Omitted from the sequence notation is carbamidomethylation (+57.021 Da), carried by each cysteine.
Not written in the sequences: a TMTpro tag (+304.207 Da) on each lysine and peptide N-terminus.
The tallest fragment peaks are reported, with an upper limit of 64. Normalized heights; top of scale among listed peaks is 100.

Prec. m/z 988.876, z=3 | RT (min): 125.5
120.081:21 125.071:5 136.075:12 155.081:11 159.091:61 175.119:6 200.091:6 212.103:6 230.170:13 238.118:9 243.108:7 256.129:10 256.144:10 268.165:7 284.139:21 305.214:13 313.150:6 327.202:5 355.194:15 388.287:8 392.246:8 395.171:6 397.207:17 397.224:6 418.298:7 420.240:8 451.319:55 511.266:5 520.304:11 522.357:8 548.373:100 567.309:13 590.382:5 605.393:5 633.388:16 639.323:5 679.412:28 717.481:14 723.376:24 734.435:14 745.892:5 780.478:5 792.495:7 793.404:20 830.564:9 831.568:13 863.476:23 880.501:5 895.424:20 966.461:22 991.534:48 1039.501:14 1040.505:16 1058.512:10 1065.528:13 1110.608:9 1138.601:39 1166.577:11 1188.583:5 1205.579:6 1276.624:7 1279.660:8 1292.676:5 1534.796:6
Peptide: SQLTEQFPGIEPWLNQIMPK
Chance of being right: 99%
Theoretical neutral mass: 2963.6076 Da; Explained intensity: 60%; Cleavages seen: 13 of 19; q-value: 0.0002; Protein match: Malignant T-cell-amplified sequence 2 (Mcts2, Q9CQ21); Precursor neutral mass: 2963.606 Da; Order not shown by the fragments: P8-G9, I10-E11, P12-Q16
Peaks accounted for:
451.319: y1 +K
548.373: y2 +P
679.412: y3 +M
792.495: y4 +I
392.246: b1 +S
520.304: b2 +Q
633.388: b3 +L
734.435: b4 +T
863.476: b5 +E
991.534: b6 +Q
1138.601: b7 +F
1292.676: b9 +PG
1534.796: b11 +IE
605.393: a3
1110.608: a7
155.081: PG internal
243.108: NQ internal
256.144: PW-CO internal
268.165: PGI internal
284.139: PW internal
397.207: PGIE internal
397.224: PWL internal
511.266: PWLN internal
639.323: PWLNQ internal
120.081: immonium F
159.091: immonium W
305.214: cleaved tag

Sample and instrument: The sample was prepared from Mus musculus. Recorded for this sample: material: chondrocytes; extract: total protein (unenriched); fraction: 04. The proteins had been digested by trypsin. The instrument was Orbitrap Fusion Lumos.